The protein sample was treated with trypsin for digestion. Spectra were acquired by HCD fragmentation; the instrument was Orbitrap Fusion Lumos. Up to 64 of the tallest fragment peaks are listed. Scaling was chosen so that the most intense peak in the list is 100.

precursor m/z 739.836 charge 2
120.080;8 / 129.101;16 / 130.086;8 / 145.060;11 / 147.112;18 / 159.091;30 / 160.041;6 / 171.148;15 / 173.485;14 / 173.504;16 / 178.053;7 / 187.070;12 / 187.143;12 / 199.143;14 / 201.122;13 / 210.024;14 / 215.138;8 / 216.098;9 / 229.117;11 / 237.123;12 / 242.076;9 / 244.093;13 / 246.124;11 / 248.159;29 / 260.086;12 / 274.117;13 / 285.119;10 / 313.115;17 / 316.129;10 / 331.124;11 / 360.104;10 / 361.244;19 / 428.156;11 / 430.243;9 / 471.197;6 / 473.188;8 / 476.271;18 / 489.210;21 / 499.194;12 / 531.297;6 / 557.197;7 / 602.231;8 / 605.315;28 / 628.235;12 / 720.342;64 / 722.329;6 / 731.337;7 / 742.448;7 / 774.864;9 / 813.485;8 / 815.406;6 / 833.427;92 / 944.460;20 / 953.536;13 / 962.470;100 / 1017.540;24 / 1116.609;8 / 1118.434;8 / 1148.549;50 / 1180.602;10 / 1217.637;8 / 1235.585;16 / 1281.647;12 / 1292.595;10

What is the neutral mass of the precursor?
1477.657 Da, calculated as (m/z − 1.00728) × 2.

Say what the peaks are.
y1+ +K 147.112, y2+ +T 248.159, y3+ +L 361.244, y4+ +D 476.271, y5+ +E 605.315, y6+ +D 720.342, y7+ +L 833.427, y8+ +E 962.470, y9+ +W 1148.549, y10+ +S 1235.585, y11+ +G 1292.595, b2+ +AN[+0.9840] 187.070, b3+ +G 244.093, b4+ +S 331.124, b10+ 1118.434, y1-H2O+ 129.101, y1-NH3+ 130.086, y7-H2O+ 815.406, y8-H2O+ 944.460, b4-H2O+ 313.115, b5-H2O+ 499.194, b6-H2O+ 628.235, a3+ 216.098, GS internal 145.060, LT-CO internal 187.143, LD-CO internal 201.122, LT internal 215.138, LD internal 229.117, N[+0.9840]GS-H2O internal 242.076, SW-CO internal 246.124, N[+0.9840]GS internal 260.086, SW internal 274.117, WE internal 316.129, DED internal 360.104, LDED internal 473.188, imm(W) 159.091

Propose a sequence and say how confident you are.
AN[+0.9840]GSWELDEDLTK
How sure: almost certain
Also possible: none found

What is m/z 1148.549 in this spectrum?
The ion observed at m/z 1148.549 is y9+. It represents the last 9 residues (WELDEDLTK), charge 1+.